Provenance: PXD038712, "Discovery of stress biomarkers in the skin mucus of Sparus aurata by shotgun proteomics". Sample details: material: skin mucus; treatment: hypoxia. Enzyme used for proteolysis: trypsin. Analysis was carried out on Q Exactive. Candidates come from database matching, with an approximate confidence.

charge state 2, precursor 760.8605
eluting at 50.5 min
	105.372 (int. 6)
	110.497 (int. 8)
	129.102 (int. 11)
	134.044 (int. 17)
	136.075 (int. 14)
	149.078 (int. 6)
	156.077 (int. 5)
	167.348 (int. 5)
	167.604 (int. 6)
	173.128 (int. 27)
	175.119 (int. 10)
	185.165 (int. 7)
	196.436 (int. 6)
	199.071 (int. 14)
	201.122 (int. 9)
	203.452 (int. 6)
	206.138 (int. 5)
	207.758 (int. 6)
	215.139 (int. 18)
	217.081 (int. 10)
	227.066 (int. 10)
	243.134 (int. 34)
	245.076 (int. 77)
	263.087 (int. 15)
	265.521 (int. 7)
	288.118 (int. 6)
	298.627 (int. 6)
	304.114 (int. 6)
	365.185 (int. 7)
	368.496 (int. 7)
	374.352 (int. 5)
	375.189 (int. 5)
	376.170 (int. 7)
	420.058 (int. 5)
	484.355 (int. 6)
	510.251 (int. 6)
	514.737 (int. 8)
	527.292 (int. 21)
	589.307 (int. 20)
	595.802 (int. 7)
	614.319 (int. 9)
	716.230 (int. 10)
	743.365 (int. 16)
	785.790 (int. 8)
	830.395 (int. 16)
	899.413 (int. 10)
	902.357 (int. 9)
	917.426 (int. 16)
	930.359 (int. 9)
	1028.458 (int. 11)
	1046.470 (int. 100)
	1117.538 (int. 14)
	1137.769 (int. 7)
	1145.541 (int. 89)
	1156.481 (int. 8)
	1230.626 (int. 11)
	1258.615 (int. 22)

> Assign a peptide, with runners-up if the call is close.
DGRVVSESSEVIED (prob. 0.99)

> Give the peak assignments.
y1	134.044
int SE-H2O	199.071
int IE-CO	215.139
int SE	217.081
int IE	243.134
y2-H2O	245.076
y2	263.087
int SES	304.114
y3	376.170
b10-H2O 2+	514.737
b5	527.292
b6	614.319
b7	743.365
b8	830.395
b9-H2O	899.413
b9	917.426
b10-H2O	1028.458
b10	1046.470
a11	1117.538
b11	1145.541
a12	1230.626
b12	1258.615

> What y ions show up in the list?
y1, y2 and y3.

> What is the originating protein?
Cytoskeletal type II keratin 8 (A0A1S6JYS2), residues 527 to 540; number of other genes with the same peptide: 1.